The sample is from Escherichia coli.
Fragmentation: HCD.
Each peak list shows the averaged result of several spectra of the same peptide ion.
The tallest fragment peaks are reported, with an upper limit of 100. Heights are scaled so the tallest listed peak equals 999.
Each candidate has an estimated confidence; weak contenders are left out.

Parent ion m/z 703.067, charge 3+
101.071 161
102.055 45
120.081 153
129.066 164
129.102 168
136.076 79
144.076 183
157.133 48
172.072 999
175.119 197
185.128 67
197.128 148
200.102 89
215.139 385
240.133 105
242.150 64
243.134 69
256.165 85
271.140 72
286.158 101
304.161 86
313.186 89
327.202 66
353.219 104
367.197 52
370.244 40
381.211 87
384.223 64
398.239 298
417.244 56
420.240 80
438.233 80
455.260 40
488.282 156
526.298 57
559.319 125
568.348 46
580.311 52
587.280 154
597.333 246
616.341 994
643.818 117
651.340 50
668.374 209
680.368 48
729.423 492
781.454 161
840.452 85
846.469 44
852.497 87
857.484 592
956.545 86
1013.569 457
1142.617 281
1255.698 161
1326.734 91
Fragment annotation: 175.119 = y1 +R; 304.161 = y2 +E; 417.244 = y3 +L; 488.282 = y4 +A; 559.319 = y5 +A; 616.341 = y6 +G; 729.423 = y7 +L; 857.484 = y8 +Q; 956.545 = y9 +V; 1013.569 = y10 +G; 1142.617 = y11 +E; 1255.698 = y12 +L; 1326.734 = y13 +A; 172.072 = b1 +[Carbamyl]-Q; 398.239 = b3 +LI; 526.298 = b4 +Q; 597.333 = b5 +A; 668.374 = b6 +A; 781.454 = b7 +L; 852.497 = b8 +A; 840.452 = y8-NH3; 420.240 = y8-H2O 2+; 846.469 = y17-H2O 2+; 381.211 = b3-NH3; 580.311 = b5-NH3; 651.340 = b6-NH3; 144.076 = a1; 370.244 = a3; 129.066 = int(GA); 157.133 = int(AL-CO); 185.128 = int(AL); 200.102 = int(QA); 215.139 = int(LE-CO); 242.150 = int(IQ); 243.134 = int(LE); 256.165 = int(AAL); 271.140 = int(QAA); 313.186 = int(IQA); 327.202 = int(AALA); 384.223 = int(IQAA); 101.071 = imm. Q; 102.055 = imm. E
Possible peptides:
#1 [Carbamyl]-QLIQAALALEGVQLGAALER | 99%
Molecular formula: C92H159N27O29; Calculated monoisotopic mass: 2106.1797 Da; Protein: 4-hydroxy-tetrahydrodipicolinate reductase (dapB, P04036); Residues: 20-39; Taxon: Escherichia coli; Residues whose order the peaks leave open: none